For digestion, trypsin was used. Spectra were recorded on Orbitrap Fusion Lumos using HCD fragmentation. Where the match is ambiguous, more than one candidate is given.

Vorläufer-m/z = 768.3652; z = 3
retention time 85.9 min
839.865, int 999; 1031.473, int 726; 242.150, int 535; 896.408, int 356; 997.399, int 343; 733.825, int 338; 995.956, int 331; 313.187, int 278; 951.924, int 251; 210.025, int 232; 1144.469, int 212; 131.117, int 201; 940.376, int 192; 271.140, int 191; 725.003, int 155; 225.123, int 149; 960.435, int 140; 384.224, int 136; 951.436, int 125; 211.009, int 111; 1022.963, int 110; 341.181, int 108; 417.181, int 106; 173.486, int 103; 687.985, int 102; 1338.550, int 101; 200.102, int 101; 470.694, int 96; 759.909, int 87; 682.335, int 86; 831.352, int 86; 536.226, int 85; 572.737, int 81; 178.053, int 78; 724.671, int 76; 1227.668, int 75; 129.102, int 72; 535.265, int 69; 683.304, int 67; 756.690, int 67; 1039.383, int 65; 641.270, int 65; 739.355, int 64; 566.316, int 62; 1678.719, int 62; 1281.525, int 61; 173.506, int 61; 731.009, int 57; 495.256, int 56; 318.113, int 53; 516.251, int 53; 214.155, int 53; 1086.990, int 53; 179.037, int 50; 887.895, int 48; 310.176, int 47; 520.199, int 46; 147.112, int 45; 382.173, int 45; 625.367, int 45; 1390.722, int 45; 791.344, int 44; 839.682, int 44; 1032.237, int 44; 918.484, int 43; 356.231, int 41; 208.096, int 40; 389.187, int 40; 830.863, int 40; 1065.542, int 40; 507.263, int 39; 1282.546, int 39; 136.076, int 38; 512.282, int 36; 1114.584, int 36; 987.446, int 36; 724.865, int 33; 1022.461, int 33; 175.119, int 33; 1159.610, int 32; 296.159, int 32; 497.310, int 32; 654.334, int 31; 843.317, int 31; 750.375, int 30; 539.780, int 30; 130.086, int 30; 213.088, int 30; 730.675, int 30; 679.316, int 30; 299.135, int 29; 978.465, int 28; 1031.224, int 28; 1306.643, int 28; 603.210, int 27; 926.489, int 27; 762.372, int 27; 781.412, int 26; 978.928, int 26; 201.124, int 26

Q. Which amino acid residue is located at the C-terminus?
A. R (arginine).

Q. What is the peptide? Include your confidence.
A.
- LQAAQLPDKGHFGPC[Carbamidomethyl]FSC[Carbamidomethyl]NR [99%]

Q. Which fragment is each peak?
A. y1 at 175.119, y4 at 536.226, y6 at 843.317, y7 at 940.376, y7^2+ at 470.694, y8 at 997.399, y9 at 1144.469, y9^2+ at 572.737, y10 at 1281.525, y10^2+ at 641.270, y11 at 1338.550, y12^2+ at 733.825, y13^2+ at 791.344, y14 at 1678.719, y14^2+ at 839.865, y15^2+ at 896.408, y16^2+ at 960.435, y17^2+ at 995.956, y18^2+ at 1031.473, y18^3+ at 687.985, y19^3+ at 730.675, b2 at 242.150, b3 at 313.187, b4 at 384.224, b5 at 512.282, b6 at 625.367, y14-18^2+ at 830.863, y14-17^2+ at 831.352, y15-17^2+ at 887.895, y16-18^2+ at 951.436, y16-17^2+ at 951.924, y17-17^2+ at 987.446, y18-18^2+ at 1022.461, y18-17^2+ at 1022.963, y19-17^2+ at 1086.990, b2-17 at 225.123, b3-17 at 296.159, b5-17 at 495.256, a2 at 214.155, a4 at 356.231, internal QA at 200.102, internal PD at 213.088, internal QAA at 271.140, internal PDK at 341.181, internal PDKGH at 535.265, internal PDKGHF at 682.335, y19^3+ isotope at 731.009